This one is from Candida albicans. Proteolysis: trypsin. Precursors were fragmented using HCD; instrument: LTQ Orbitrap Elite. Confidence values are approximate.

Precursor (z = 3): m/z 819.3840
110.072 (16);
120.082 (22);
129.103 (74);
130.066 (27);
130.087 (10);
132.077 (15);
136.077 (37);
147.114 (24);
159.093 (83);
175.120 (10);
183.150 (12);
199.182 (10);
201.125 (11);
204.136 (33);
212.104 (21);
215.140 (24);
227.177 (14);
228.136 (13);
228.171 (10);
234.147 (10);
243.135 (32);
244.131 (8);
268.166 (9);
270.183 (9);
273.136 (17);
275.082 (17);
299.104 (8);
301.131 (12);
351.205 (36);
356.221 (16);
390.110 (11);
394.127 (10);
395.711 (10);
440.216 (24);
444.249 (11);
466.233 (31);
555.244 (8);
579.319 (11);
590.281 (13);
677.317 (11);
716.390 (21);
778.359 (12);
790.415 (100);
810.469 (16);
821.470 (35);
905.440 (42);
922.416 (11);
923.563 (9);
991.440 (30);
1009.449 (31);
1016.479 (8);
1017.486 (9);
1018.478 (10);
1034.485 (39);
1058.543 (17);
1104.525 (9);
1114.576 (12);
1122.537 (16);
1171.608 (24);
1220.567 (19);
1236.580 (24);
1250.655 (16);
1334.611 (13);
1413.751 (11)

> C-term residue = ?
Lysine, i.e. K.

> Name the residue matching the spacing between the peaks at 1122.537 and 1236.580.
gap=114.043; residue=asparagine (N); residue mass=114.043

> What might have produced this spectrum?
{"KDTSSASTSGSINWEDPNLDFGK": 0.99}

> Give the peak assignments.
y1 = 147.11, y2 = 204.14, y3 = 351.21, y4 = 466.23, y5 = 579.32, y7 = 790.42, y7++ = 395.71, y8 = 905.44, y9 = 1034.49, y10 = 1220.57, y11 = 1334.61, b2 = 244.13, b6 = 590.28, b7 = 677.32, b8 = 778.36, b10 = 922.42, b11 = 1009.45, b12 = 1122.54, b13 = 1236.58, y1-H2O = 129.10, y1-NH3 = 130.09, y9-H2O = 1016.48, b11-H2O = 991.44, b12-H2O = 1104.53, int. SI = 201.13, int. PN = 212.10, int. IN = 228.14, int. NW-CO = 273.14, int. NW = 301.13, int. DPNL = 440.22, imm. F = 120.08, imm. W = 159.09, y9-H2O 13C = 1017.49

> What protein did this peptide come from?
ATP synthase F(0) complex subunit e, mitochondrial (CAALFM_C400330CA, A0A1D8PL02), residues 61 to 83.